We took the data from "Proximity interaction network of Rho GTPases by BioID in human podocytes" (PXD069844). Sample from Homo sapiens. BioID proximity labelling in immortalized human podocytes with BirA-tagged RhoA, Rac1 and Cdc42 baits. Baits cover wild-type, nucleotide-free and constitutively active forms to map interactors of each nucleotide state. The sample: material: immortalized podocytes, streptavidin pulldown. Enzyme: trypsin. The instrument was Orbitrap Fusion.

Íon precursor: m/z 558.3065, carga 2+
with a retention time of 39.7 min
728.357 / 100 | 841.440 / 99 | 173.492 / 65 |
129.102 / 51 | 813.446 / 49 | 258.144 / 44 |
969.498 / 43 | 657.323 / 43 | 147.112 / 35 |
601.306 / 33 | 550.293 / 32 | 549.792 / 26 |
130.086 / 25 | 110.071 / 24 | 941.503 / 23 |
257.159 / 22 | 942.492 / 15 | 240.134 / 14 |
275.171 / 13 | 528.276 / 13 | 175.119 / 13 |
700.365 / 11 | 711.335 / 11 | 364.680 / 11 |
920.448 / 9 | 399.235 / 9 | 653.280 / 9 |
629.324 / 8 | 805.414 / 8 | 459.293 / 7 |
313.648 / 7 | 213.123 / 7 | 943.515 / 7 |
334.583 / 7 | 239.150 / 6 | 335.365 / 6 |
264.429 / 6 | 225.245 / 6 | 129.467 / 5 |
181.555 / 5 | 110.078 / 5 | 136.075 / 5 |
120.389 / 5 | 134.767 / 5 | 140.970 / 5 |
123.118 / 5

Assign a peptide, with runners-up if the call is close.
RLEEEALQK
Probability: 0.99

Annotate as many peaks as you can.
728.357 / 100 b6 | 841.440 / 99 b7 | 173.492 / 65 n/a |
129.102 / 51 y1-H2O | 813.446 / 49 a7 | 258.144 / 44 y2-NH3 |
969.498 / 43 b8 | 657.323 / 43 b5 | 147.112 / 35 y1 |
601.306 / 33 n/a | 550.293 / 32 prec-NH3++ 13C | 549.792 / 26 prec-NH3++ |
130.086 / 25 y1-NH3 | 110.071 / 24 n/a | 941.503 / 23 a8 |
257.159 / 22 y2-H2O | 942.492 / 15 n/a | 240.134 / 14 n/a |
275.171 / 13 y2 | 528.276 / 13 b4 | 175.119 / 13 n/a |
700.365 / 11 a6 | 711.335 / 11 b6-NH3 | 364.680 / 11 b6++ |
920.448 / 9 n/a | 399.235 / 9 b3 | 653.280 / 9 n/a |
629.324 / 8 a5 | 805.414 / 8 n/a | 459.293 / 7 y4 |
313.648 / 7 n/a | 213.123 / 7 n/a | 943.515 / 7 n/a |
334.583 / 7 n/a | 239.150 / 6 n/a | 335.365 / 6 n/a |
264.429 / 6 n/a | 225.245 / 6 n/a | 129.467 / 5 n/a |
181.555 / 5 n/a | 110.078 / 5 n/a | 136.075 / 5 n/a |
120.389 / 5 n/a | 134.767 / 5 n/a | 140.970 / 5 n/a |
123.118 / 5 n/a

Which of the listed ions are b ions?
b3, b4, b5, b6, b7 and b8.